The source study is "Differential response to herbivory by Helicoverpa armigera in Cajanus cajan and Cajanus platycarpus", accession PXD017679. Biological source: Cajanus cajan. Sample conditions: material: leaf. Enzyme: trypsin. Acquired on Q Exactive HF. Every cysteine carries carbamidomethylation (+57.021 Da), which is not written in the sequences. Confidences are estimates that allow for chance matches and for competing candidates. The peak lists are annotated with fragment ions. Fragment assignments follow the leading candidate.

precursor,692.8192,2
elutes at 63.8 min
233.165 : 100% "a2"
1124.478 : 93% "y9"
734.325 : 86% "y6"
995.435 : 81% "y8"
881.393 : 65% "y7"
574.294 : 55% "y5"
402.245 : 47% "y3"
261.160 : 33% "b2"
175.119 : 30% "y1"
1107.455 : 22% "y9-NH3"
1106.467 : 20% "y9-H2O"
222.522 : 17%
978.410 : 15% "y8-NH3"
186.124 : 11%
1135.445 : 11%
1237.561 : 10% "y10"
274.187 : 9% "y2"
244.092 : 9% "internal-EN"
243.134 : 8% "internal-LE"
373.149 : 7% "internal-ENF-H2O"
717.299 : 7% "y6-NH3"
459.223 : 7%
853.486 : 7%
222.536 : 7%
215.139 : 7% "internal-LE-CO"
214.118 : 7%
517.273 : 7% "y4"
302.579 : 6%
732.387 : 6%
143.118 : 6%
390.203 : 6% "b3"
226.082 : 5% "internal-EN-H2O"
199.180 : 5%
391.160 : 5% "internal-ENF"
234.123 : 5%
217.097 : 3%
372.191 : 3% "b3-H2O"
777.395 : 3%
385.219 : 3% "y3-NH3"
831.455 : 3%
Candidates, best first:
1. FLENFCGDQVR | 0.99
Mods: only the fixed ones | Calculated mass: 1383.6241 Da | Bonds covered: 10 of 10 | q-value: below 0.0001 | Neutral mass: 1383.624 Da | Residues whose order the peaks leave open: none